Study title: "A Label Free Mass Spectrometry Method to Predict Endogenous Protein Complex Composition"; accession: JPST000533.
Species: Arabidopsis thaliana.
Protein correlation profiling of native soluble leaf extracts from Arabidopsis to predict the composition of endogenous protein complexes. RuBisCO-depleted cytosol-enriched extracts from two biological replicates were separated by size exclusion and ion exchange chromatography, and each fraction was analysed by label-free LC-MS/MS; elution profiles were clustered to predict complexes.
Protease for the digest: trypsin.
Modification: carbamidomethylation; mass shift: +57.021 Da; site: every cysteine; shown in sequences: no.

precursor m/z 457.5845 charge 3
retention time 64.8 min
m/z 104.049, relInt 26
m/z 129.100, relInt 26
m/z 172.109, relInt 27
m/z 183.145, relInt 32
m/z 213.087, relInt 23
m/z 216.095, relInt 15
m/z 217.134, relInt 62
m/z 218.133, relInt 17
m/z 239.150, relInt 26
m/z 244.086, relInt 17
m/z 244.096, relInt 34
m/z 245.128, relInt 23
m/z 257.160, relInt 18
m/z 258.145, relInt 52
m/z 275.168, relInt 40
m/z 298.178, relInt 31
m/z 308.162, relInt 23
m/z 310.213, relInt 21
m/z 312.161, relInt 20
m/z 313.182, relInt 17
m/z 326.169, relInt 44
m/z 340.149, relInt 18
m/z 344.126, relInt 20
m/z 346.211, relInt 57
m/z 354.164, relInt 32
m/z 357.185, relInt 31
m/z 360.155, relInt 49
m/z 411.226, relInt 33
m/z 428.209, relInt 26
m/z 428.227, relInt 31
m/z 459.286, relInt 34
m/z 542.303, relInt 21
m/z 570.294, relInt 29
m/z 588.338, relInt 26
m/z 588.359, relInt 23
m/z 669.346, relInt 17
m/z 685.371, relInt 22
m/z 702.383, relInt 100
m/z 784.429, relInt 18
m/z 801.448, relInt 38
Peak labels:
int(DP)	213.09
a2	217.13
b2	245.13
y2-H2O	257.16
y2-NH3	258.15
y2	275.17
int(PIV)	310.21
int(IDP)	326.17
y3	346.21
b3	360.16
y4	459.29
a5	542.30
b5	570.29
y5	588.34
y6	702.38
y7-NH3	784.43
y7	801.45
Call: MIDPIVNELAQK
Assignment confidence: 0.99
Formula: C60H103N15O19S
Calculated mass: 1369.7275 Da
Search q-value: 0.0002
Measured neutral mass: 1369.732 Da